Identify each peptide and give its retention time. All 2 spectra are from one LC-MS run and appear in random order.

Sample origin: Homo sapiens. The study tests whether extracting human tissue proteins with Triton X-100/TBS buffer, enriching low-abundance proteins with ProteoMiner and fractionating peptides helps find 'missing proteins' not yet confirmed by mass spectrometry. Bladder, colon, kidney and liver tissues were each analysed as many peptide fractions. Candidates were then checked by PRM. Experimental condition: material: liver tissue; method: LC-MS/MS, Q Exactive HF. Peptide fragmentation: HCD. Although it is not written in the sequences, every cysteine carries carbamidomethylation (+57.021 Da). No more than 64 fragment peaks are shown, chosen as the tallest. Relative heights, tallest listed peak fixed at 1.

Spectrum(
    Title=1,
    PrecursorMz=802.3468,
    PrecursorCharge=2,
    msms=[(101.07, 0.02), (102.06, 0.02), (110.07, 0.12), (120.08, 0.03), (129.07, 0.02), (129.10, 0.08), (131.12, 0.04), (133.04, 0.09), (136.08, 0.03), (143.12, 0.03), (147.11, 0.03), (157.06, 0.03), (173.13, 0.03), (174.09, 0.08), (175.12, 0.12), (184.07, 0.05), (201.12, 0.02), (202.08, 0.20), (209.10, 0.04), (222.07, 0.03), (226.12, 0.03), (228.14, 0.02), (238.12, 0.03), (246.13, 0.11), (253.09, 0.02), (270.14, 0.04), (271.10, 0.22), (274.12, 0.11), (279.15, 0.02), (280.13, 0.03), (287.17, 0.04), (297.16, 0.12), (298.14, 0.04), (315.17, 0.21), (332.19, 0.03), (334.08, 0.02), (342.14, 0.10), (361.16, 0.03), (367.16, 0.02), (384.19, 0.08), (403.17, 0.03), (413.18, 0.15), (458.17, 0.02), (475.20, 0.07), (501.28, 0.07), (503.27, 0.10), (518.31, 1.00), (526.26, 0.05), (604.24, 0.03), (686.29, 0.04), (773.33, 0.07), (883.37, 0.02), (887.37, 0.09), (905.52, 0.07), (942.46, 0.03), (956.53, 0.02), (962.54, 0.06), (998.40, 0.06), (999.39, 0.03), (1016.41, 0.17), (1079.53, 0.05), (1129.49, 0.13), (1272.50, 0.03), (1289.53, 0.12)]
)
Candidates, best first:
1. NSLCIENSCIAAHD (confidence 99%)
Identified fragments:
y2	271.10
y3	342.14
y4	413.18
y5	526.26
y6	686.29
y7	773.33
y8	887.37
y9	1016.41
y10	1129.49
y11	1289.53
b2	202.08
b3	315.17
b4	475.20
y2-H2O	253.09
y9-H2O	998.40
y9-NH3	999.39
y11-NH3	1272.50
b2-H2O	184.07
b3-H2O	297.16
b3-NH3	298.14
b4-NH3	458.17
a2	174.09
a3	287.17
internal SL-CO	173.13
internal SL	201.12
internal AH	209.10
internal LC-CO	246.13
internal LC	274.12
internal SLC	361.16
internal CIE	403.17
E immonium	102.06
H immonium	110.07
C(cam) immonium	133.04
RT (min): 44.1

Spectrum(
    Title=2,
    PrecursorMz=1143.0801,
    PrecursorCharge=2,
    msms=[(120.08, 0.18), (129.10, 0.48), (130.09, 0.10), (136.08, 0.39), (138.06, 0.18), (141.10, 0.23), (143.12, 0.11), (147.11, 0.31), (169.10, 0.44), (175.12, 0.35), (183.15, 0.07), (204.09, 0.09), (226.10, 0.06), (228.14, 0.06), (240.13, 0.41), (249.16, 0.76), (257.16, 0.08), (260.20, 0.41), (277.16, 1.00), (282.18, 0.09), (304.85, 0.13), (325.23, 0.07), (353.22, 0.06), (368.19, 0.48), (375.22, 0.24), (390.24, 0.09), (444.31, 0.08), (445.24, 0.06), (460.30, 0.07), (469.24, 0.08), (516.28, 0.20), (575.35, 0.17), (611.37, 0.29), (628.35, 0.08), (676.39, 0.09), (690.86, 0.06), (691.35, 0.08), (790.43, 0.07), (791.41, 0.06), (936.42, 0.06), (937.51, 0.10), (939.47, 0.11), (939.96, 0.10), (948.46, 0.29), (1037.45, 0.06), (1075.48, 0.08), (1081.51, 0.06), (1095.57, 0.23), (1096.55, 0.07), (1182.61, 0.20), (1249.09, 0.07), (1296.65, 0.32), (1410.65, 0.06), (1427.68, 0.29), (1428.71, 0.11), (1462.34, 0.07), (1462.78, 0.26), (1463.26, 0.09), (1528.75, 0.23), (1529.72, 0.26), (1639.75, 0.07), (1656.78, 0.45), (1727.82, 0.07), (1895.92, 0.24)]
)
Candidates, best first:
1. IYLPAAQTMNSGTFNTTVDIK (confidence 99%)
Identified fragments:
y1	147.11
y2	260.20
y3	375.22
y5	575.35
y6	676.39
y7	790.43
y8	937.51
y10	1095.57
y11	1182.61
y12	1296.65
y13	1427.68
y14	1528.75
y15	1656.78
y16	1727.82
y18	1895.92
y18++	948.46
b2	277.16
b3	390.24
y1-H2O	129.10
y1-NH3	130.09
y13-NH3	1410.65
y15-NH3	1639.75
y18-H2O++	939.47
y18-NH3++	939.96
a2	249.16
internal PA-CO	141.10
internal PA	169.10
internal PAA	240.13
internal LPA	282.18
internal LPAA	353.22
internal PAAQ	368.19
internal PAAQT	469.24
F immonium	120.08
Y immonium	136.08
RT (min): 73.8